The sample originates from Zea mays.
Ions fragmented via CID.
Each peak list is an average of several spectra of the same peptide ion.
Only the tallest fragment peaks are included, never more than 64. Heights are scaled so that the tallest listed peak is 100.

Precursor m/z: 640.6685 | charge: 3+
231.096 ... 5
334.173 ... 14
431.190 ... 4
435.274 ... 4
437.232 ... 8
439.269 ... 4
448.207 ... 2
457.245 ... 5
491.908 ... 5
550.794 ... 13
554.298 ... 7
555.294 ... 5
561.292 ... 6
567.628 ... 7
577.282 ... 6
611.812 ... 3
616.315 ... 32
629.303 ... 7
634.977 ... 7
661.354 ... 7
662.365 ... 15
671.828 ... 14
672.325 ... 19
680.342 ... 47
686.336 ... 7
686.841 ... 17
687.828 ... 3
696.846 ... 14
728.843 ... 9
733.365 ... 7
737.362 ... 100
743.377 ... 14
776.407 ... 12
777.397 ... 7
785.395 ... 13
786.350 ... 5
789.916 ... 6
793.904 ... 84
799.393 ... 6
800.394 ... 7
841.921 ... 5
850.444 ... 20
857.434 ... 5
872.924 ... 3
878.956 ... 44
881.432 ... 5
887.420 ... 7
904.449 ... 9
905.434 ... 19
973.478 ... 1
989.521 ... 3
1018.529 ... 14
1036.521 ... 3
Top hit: YGLLNQMQVYRPNPAR
Conf.: 0.99
Alternatives: -
Modifications: none | Bonds covered: 10 of 15 | Source protein: Probable histone deacetylase 19 (P56521) | Residues: 59-74 | Stretches of unproven order: Q8-V9, Y10-R11, N13-R16
Marked peaks: 334.17 b3; 437.23 y7^2+; 457.25 y4; 550.79 y9^2+; 554.30 y5; 555.29 y5 iso1; 561.29 b5; 616.32 y10^2+; 671.83 y11-NH3^2+; 672.33 b6-NH3; 680.34 y11^2+; 728.84 y12-NH3^2+; 737.36 y12^2+; 785.40 y13-NH3^2+; 793.90 y13^2+; 850.44 y14^2+; 878.96 y15^2+